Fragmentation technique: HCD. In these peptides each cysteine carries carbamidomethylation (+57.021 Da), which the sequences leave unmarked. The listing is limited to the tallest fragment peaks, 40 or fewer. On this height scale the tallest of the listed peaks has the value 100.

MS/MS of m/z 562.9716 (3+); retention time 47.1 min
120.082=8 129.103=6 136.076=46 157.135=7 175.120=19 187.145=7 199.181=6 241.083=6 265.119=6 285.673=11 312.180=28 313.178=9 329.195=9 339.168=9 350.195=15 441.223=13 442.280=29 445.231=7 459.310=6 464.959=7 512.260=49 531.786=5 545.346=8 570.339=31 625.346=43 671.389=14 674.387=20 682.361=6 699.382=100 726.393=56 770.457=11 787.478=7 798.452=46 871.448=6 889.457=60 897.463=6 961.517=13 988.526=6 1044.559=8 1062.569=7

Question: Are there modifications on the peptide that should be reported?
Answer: Nope.

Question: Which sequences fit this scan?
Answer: RTALQEVYTLAEHR - 99%

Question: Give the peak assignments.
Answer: 699.382 -> b6+; 889.457 -> y7+; 726.393 -> y6+; 512.260 -> y4+; 798.452 -> b7+; 136.076 -> imm(Y); 625.346 -> y5+; 570.339 -> b5+; 442.280 -> b4+; 312.180 -> y2+; 175.120 -> y1+; 350.195 -> b6++; 671.389 -> a6+; 441.223 -> y3+; 961.517 -> b8+; 285.673 -> b5++; 770.457 -> a7+; 313.178 -> y5++; 329.195 -> b3+; 1044.559 -> b9-H2O+; 445.231 -> y7++; 1062.569 -> b9+; 871.448 -> y7-H2O+; 682.361 -> b6-NH3+; 988.526 -> y8+; 265.119 -> YT internal; 531.786 -> b9++

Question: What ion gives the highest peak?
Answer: m/z 699.382 is labelled b6+, which refers to the first 6 residues (RTALQE), charge 1+.